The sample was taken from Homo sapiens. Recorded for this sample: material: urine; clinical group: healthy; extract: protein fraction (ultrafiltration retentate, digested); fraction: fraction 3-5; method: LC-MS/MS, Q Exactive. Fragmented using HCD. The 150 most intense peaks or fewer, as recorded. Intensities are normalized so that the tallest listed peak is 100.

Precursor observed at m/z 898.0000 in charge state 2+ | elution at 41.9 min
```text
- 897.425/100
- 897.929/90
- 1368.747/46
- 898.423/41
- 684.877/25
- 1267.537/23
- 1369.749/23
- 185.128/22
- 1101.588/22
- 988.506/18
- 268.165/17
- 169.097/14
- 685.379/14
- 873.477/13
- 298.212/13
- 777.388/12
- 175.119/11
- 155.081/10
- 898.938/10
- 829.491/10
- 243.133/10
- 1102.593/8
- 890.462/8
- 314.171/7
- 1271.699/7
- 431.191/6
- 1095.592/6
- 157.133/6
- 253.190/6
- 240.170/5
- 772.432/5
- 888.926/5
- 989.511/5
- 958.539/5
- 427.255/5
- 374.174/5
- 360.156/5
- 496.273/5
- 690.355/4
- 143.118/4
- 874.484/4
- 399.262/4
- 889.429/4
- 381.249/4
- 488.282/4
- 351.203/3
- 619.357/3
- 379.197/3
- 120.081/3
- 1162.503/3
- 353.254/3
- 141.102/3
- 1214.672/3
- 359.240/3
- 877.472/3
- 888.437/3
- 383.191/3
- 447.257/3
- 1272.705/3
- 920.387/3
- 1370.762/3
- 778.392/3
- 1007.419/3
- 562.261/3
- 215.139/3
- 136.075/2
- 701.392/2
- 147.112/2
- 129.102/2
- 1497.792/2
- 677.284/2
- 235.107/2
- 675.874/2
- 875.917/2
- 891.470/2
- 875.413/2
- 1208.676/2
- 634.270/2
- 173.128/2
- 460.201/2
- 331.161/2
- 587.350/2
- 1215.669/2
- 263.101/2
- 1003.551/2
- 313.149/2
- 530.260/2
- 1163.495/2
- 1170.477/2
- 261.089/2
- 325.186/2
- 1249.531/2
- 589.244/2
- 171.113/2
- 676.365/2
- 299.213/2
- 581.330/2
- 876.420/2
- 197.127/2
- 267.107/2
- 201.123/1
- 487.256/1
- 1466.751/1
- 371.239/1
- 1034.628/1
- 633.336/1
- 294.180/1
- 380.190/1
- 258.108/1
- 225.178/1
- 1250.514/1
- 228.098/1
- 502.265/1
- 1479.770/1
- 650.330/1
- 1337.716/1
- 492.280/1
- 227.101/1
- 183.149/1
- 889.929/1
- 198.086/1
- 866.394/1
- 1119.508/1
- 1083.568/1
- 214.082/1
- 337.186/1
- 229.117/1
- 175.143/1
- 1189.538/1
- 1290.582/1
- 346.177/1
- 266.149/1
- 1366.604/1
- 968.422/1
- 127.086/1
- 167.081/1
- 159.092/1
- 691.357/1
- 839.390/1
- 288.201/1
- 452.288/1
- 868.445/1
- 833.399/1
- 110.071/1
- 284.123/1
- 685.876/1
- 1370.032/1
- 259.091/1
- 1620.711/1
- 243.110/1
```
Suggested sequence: LALEPGILDTANVEALR, confident, 99%
Modified residues: none | Chemical formula: C79H135N21O26 | Calculated mass: 1793.9887 Da | Intensity explained: 42% | Cleavages seen: 15 of 16 | From protein: Vasorin (VASN, Q6EMK4) | Location: 182-198 | Species: Homo sapiens | Measured neutral mass: 1793.985 Da | Residues the ladder does not order: L1-A2
Ion assignments: int PG-CO = 127.086; int GI-CO = 143.118; int PG = 155.081; a2 = 157.133; int GI = 171.113; y1 = 175.119; b2 = 185.128; int LD-CO = 201.123; int LE-CO = 215.139; int EP = 227.101; int LD = 229.117; int LE = 243.133; int PGI = 268.165; int EPG = 284.123; y2 = 288.201; b3 = 298.212; b3 M+1 = 299.213; int ALE = 314.171; y3 = 359.240; int PGIL = 381.249; a4 = 399.262; b4 = 427.255; y4 = 488.282; int PGILD = 496.273; b6 = 581.330; y5 = 587.350; y13-H2O^2+ = 675.874; y13-NH3^2+ = 676.365; y13^2+ = 684.877; y13^2+ M+1 = 685.379; y13^2+ M+2 = 685.876; y6 = 701.392; y7 = 772.432; y8 = 873.477; y8 M+1 = 874.484; y9 = 988.506; y9 M+1 = 989.511; y10 = 1101.588; y10 M+1 = 1102.593; y11 = 1214.672; y11 M+1 = 1215.669; y12 = 1271.699; y12 M+1 = 1272.705; y13 = 1368.747; y13 M+1 = 1369.749; y13 M+2 = 1370.762; y14-H2O = 1479.770; y14 = 1497.792